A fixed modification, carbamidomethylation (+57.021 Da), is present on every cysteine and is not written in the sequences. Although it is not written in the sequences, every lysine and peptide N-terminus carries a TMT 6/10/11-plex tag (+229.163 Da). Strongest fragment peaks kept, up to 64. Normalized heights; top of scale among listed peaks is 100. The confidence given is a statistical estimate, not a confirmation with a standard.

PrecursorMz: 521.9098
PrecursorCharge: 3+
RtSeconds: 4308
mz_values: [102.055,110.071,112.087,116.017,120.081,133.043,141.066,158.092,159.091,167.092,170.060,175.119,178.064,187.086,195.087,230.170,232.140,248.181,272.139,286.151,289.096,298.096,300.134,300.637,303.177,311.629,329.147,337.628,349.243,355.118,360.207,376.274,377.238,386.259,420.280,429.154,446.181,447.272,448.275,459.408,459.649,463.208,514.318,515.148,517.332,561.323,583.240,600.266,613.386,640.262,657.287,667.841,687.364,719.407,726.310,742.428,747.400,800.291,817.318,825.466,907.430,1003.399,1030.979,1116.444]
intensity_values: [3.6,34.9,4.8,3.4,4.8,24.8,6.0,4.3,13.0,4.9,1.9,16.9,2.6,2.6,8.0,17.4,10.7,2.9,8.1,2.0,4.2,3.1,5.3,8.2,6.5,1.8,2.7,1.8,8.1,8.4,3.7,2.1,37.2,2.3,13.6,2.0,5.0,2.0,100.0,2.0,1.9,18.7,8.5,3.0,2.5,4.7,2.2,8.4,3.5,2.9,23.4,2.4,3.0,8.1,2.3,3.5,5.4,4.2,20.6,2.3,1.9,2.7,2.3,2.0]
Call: YAPWCGHCQR
Confidence: near certain
Chemical formula: C65[13C]4H99N20[15N]O17S2
Share of listed intensity explained: 47%
Cleavages seen: 7 of 9
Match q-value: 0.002
From protein: Protein disulfide-isomerase A6 (Pdia6, Q922R8)
Peptide ends: one end was not made by the enzyme
Fragment matches: 110.07 -> immonium H | 112.09 -> immonium R-17 | 133.04 -> immonium C(cam) | 158.09 -> y1-17 | 159.09 -> immonium W | 175.12 -> y1 | 230.17 -> whole tag | 286.15 -> y2-17 | 300.64 -> y4^2+ | 303.18 -> y2 | 329.15 -> y5^2+ | 355.12 -> int. CGH | 446.18 -> y3-17 | 463.21 -> y3 | 515.15 -> int. CGHC | 561.32 -> b3 | 583.24 -> y4-17 | 600.27 -> y4 | 640.26 -> y5-17 | 657.29 -> y5 | 719.41 -> a4 | 747.40 -> b4 | 800.29 -> y6-17 | 817.32 -> y6 | 907.43 -> b5 | 1003.40 -> y7

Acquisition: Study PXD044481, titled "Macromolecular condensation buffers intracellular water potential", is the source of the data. organism=Mus musculus. Recorded for this sample: material: primary lung fibroblasts; tmt channels: control, hypoosmotic, hyperosmotic, low temperature, high temperature (duplicates) mixed in one run. Cleaved with trypsin. Spectra were recorded on Q Exactive using HCD fragmentation.